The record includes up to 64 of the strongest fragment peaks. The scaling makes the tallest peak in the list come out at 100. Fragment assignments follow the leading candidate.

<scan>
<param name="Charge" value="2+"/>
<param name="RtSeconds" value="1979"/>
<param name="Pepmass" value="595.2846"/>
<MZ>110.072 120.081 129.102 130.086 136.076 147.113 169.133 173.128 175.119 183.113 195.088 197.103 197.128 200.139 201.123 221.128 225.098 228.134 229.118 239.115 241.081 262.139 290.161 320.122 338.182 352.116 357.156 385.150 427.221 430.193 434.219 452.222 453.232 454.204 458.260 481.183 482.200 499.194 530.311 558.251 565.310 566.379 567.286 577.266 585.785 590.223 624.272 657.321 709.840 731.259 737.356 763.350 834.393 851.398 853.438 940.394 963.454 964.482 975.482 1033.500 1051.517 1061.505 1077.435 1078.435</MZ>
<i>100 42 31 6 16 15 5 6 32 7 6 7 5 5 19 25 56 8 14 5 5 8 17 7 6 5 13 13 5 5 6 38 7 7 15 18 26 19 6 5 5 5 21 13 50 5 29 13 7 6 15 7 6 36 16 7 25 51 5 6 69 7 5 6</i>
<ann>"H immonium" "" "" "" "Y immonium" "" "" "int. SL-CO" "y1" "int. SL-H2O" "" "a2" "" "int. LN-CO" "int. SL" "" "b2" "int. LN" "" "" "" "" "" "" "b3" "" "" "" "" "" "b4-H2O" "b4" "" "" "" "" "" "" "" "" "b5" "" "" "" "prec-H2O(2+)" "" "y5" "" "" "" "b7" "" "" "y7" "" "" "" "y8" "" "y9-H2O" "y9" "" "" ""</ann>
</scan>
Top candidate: HSLNIGDYNR with an M+1 precursor
Conf.: 90%
Other candidates: none close
Modified residues: none
Share of listed intensity explained: 54%
Taxon: Homo sapiens
Precursor neutral mass: 1188.555 Da (M+1 peak)
Residues whose order the peaks leave open: G6-D7, Y8-N9

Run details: This sample is of Homo sapiens origin. Digestion was done with trypsin. The experiment used HCD for fragmentation.